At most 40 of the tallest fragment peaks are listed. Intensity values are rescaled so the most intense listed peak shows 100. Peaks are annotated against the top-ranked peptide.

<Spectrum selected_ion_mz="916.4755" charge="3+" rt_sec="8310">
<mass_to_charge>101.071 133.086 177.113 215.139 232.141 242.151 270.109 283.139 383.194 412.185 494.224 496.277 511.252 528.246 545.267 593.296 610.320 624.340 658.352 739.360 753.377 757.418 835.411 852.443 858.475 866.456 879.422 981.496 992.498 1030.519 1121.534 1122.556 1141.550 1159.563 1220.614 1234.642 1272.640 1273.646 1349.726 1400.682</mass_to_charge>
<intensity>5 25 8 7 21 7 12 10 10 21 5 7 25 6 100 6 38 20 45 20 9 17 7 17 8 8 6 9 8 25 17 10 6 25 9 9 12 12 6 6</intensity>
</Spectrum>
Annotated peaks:
232.141 y2
545.267 y5
658.352 y6
757.418 y7
858.475 y8
1030.519 y10
1159.563 y11
1272.640 y12
1400.682 y13
753.377 b7
852.443 b8
1121.534 b11
1234.642 b12
528.246 y5-NH3
1141.550 y11-H2O
835.411 b8-NH3
215.139 a2
242.151 int(LQ)
270.109 int(PGD)
283.139 int(PAN)
383.194 int(PGDI)
412.185 int(PANE)
496.277 int(PGDIL)
511.252 int(PANEV)
610.320 int(PANEVV)
101.071 Imm-Q
1273.646 y12+i
Leading candidate: EIPANEVVPGDILQLEDGTVIPTDGR
Est. probability: 0.99
Modifications: none
Molecular formula: C119H195N31O43
Precursor error: +0.8 ppm
Bond coverage: 13 of 25
Organism: Saccharomyces cerevisiae
Measured neutral mass: 2746.405 Da
Order taken from the database: E1-V7, P9-D11, D17-G18, P22-D24, G25-R26

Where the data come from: The sample was obtained from Saccharomyces cerevisiae. Recorded for this sample: material: mitochondria. Digestion protease: trypsin. Acquisition was done on Orbitrap Exploris 480.